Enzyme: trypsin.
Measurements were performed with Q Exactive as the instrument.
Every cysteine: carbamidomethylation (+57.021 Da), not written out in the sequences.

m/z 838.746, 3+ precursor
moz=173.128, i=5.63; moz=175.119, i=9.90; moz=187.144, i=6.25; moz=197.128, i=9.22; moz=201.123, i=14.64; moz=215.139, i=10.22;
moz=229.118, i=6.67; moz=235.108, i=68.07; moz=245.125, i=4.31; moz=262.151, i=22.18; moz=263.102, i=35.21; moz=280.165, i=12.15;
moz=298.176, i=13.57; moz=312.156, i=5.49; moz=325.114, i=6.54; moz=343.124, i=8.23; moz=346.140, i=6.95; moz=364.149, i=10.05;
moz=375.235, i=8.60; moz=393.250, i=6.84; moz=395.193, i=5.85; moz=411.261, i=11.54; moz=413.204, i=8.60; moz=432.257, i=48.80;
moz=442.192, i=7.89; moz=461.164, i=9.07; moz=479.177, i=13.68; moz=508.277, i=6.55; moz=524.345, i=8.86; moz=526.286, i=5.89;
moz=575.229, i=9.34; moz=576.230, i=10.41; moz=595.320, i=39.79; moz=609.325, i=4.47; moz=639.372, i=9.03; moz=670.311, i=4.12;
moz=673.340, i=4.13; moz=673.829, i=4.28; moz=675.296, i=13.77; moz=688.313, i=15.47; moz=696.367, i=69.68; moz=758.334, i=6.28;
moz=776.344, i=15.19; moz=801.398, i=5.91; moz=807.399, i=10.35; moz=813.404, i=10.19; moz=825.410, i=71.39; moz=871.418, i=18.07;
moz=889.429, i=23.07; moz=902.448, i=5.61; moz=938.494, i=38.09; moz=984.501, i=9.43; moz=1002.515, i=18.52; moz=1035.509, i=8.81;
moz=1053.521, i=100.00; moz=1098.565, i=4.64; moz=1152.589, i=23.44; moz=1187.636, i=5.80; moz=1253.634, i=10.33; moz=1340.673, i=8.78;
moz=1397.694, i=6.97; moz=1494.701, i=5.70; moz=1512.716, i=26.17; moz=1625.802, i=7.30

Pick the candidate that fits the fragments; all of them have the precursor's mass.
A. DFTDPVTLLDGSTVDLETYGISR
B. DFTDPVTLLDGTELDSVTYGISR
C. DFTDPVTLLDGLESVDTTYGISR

The peptide is DFTDPVTLLDGSTVDLETYGISR (A). Ion types: b and y; matched: 25 for A, 19 for B and 19 for C.

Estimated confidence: high, 99%
Fragment annotation: y(1) 175.119 | y(2) 262.151 | y(3) 375.235 | y(4) 432.257 | y(5) 595.320 | y(6) 696.367 | y(7) 825.410 | y(7)(2+) 413.204 | y(8) 938.494 | y(9) 1053.521 | y(10) 1152.589 | y(11) 1253.634 | y(12) 1340.673 | y(13) 1397.694 | y(14) 1512.716 | y(15) 1625.802 | y(15)(2+) 813.404 | b(2) 263.102 | b(3) 364.149 | b(4) 479.177 | b(5) 576.230 | b(6) 675.296 | b(7) 776.344 | b(8) 889.429 | b(9) 1002.515 | y(2)-NH3 245.125 | y(7)-H2O 807.399 | y(9)-H2O 1035.509 | y(14)-H2O 1494.701 | b(3)-H2O 346.140 | b(4)-H2O 461.164 | b(7)-H2O 758.334 | b(8)-H2O 871.418 | b(9)-H2O 984.501 | a(2) 235.108 | int(VT-CO) 173.128 | int(TL-CO) 187.144 | int(PV) 197.128 | int(VT) 201.123 | int(TL) 215.139 | int(LD) 229.118 | int(PVT-H2O) 280.165 | int(PVT) 298.176 | int(DPV) 312.156 | int(PVTL) 411.261 | int(PVTLL) 524.345 | int(PVTLLD) 639.372